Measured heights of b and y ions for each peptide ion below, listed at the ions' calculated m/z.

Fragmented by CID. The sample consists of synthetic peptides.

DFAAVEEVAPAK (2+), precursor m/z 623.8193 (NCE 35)
218.150 3 "y2"
263.103 21 "b2"
307.679 1 "y6++"
315.203 87 "y3"
334.140 25 "b3"
372.200 2 "y7++"
386.240 93 "y4"
405.177 33 "b4"
421.735 2 "y8++"
457.253 2 "y9++"
485.308 11 "y5"
492.772 8 "y10++"
504.245 40 "b5"
566.306 5 "y11++"
614.351 33 "y6"
633.288 5 "b6"
743.393 55 "y7"
762.330 10 "b7"
842.462 44 "y8"
861.399 90 "b8"
913.499 20 "y9"
932.436 100 "b9"
984.536 20 "y10"
1029.489 3 "b10"
1100.526 10 "b11"

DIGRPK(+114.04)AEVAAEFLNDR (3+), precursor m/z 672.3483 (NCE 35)
202.598 1 "y3++"
229.118 11 "b2"
259.140 2 "y4++"
270.150 5 "b5++"
286.140 5 "b3"
290.146 8 "y2"
332.674 7 "y5++"
391.219 3 "b6++"
397.196 10 "y6++"
404.189 41 "y3"
426.738 11 "b7++"
432.714 6 "y7++"
442.241 36 "b4"
468.233 11 "y8++"
491.259 15 "b8++"
517.273 65 "y4"
539.294 14 "b5"
540.793 55 "b9++"
576.312 100 "b10++"
582.288 11 "y10++"
611.831 76 "b11++"
617.807 13 "y11++"
664.341 82 "y5"
676.352 1 "b12++"
738.876 7 "y12++"
749.886 89 "b13++"
781.432 18 "b6"
787.402 20 "y13++"
793.384 100 "y6"
806.428 55 "b14++"
852.469 38 "b7"
863.450 26 "b15++"
864.421 83 "y7"
865.453 41 "y14++"
893.963 35 "y15++"
920.963 22 "b16++"
935.458 59 "y8"
950.505 6 "y16++"
981.511 17 "b8"
1034.526 10 "y9"
1080.580 6 "b9"
1151.617 3 "b10"
1163.569 2 "y10"
1222.654 1 "b11"
1234.606 1 "y11"

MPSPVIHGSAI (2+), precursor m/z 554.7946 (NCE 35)
203.139 3 "y2"
229.101 9 "b2"
316.133 16 "b3"
347.193 4 "y4"
381.702 2 "b7++"
397.232 9 "y8++"
410.213 2 "b8++"
440.748 26 "y9++"
453.729 14 "b9++"
484.251 19 "y5"
489.274 100 "y10++"
512.254 6 "b5"
597.336 10 "y6"
625.338 9 "b6"
696.404 4 "y7"
762.397 11 "b7"
793.457 38 "y8"
819.418 2 "b8"
880.489 29 "y9"
906.450 4 "b9"
977.487 28 "b10"

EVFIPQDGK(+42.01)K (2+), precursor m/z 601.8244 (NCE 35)
229.118 2 "b2"
374.240 1 "y3"
376.187 13 "b3"
414.235 1 "y7++"
487.769 5 "y8++"
489.271 18 "b4"
714.378 100 "y6"
827.462 7 "y7"
974.531 8 "y8"
1056.536 2 "b9"